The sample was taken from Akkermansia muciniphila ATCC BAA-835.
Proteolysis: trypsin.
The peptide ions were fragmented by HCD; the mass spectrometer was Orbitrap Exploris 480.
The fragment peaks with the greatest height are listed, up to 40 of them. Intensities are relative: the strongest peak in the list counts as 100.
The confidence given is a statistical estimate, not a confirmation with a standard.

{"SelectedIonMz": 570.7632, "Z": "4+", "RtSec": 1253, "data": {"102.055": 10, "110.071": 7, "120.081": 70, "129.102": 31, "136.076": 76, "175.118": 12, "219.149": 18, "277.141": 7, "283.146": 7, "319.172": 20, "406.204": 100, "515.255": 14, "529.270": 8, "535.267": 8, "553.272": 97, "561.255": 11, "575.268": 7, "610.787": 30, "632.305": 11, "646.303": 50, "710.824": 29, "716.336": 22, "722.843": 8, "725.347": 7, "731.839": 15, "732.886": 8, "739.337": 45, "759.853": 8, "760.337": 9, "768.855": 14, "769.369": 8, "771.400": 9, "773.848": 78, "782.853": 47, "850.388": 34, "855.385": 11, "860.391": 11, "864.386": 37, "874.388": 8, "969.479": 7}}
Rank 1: KREDDRDSFAAEGSYFSSGR
Conf.: very strong
Could also be: n/a
Calculated mass: 2279.0203 Da | Mass error: +1.5 ppm | Intensity explained: 77% | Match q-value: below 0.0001 | Neutral mass: 2279.024 Da
Peak labels:
| m/z | ion |
|---|---|
| 406.204 | y4 |
| 553.272 | y5 |
| 773.848 | b14-H2O++ |
| 136.076 | Y immonium |
| 120.081 | F immonium |
| 646.303 | b11++ |
| 782.853 | b14++ |
| 739.337 | b13++ |
| 864.386 | b15++ |
| 610.787 | b10++ |
| 710.824 | b12++ |
| 716.336 | y6 |
| 319.172 | y3 |
| 175.118 | y1 |
| 860.391 | y8 |
| 855.385 | b15-H2O++ |
| 102.055 | E immonium |
| 529.270 | b4 |
| 535.267 | y5-H2O |
| 575.268 | b9++ |
| 277.141 | y5++ |